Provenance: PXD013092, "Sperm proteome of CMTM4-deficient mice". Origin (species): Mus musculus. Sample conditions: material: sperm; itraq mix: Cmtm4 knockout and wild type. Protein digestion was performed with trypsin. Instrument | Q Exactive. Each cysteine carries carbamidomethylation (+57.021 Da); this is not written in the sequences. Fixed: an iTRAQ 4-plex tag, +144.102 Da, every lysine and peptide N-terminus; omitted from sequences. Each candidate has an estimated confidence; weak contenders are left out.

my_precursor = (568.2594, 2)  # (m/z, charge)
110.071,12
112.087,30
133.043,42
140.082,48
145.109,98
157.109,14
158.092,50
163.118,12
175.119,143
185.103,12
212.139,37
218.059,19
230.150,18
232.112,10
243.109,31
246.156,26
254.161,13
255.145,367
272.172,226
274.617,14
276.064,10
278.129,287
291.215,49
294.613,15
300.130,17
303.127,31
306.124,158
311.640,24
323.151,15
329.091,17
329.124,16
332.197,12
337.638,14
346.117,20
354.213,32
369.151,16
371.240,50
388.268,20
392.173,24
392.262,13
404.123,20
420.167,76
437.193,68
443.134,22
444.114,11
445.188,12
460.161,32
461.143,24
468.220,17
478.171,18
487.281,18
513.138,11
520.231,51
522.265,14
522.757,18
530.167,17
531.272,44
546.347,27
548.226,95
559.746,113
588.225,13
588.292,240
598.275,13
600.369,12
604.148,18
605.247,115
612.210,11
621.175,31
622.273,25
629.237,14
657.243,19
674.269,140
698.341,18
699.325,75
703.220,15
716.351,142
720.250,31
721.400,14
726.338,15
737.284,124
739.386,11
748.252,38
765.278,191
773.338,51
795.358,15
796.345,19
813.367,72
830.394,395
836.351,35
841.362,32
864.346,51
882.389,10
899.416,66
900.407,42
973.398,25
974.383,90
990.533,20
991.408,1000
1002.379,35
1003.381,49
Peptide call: CN[Deamidated]QGCVPR
Conf.: 99%
Modified residues: deamidation on N2; Monoisotopic mass: 1134.5032 Da; Error: +0.9 ppm; Share of listed intensity explained: 42%; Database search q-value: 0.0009; Protein match: CUB and zona pellucida-like domain-containing protein 1 (Cuzd1, P70412); Taxon: Mus musculus; Order not shown by the fragments: C1-N2
What each peak is: 175.12 = y1 | 272.17 = y2 | 371.24 = y3 | 531.27 = y4 | 588.29 = y5 | 716.35 = y6 | 420.17 = b2 | 548.23 = b3 | 605.25 = b4 | 765.28 = b5 | 864.35 = b6 | 157.11 = y1-18 | 158.09 = y1-17 | 254.16 = y2-18 | 255.15 = y2-17 | 354.21 = y3-17 | 699.33 = y6-17 | 588.23 = b4-17 | 748.25 = b5-17 | 392.17 = a2 | 520.23 = a3 | 737.28 = a5 | 836.35 = a6 | 559.75 = p-17^2 | 346.12 = internal QGC | 445.19 = internal QGCV | 461.14 = internal N[Deamidated]QGC | 112.09 = immonium R-17 | 133.04 = immonium C(cam) | 145.11 = whole tag